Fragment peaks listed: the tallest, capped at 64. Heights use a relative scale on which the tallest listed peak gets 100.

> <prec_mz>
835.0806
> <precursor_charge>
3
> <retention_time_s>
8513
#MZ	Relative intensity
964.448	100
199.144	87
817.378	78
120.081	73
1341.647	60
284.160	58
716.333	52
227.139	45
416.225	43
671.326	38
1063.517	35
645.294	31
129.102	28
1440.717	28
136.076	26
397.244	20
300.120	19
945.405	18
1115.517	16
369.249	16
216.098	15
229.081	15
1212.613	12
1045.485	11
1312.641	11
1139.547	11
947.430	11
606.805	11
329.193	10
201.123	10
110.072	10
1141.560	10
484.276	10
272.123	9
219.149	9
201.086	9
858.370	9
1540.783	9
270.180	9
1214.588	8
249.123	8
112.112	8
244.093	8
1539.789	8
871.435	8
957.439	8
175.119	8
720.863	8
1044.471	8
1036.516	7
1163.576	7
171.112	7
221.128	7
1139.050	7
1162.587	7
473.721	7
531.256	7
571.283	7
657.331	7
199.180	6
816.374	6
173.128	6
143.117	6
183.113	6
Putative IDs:
* [Delta:H(2)C(2)]-SLGISPFHEFAEVVFTANDSGPR (prob. 0.75)
Peak assignments: 175.119 y1 | 329.193 y3 | 416.225 y4 | 531.256 y5 | 645.294 y6 | 716.333 y7 | 817.378 y8 | 964.448 y9 | 1063.517 y10 | 1162.587 y11 | 1139.050 y21++ | 227.139 b2 | 284.160 b3 | 397.244 b4 | 484.276 b5 | 1141.560 b10 | 571.283 b10++ | 1212.613 b11 | 606.805 b11++ | 1341.647 b12 | 671.326 b12++ | 1440.717 b13 | 720.863 b13++ | 1539.789 b14 | 947.430 y9-NH3 | 473.721 y9-H2O++ | 1045.485 y19-NH3++ | 199.144 a2 | 369.249 a4 | 143.117 internal-LG-CO | 171.112 internal-LG | 173.128 internal-IS-CO | 183.113 internal-IS-H2O | 201.086 internal-AE | 201.123 internal-IS | 221.128 internal-FT-CO | 249.123 internal-FT | 110.072 H immonium | 120.081 F immonium | 1139.547 y21++ isotope | 1540.783 b14 isotope

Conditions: The sample was prepared from Homo sapiens. The sample: strain: LN308 glioblastoma cell line; material: conditioned medium (secretome); medium: serum-free DMEM; extract: ethanol-precipitated proteins, tryptic digest. Proteolysis: trypsin. Data were collected with HCD fragmentation on Q Exactive.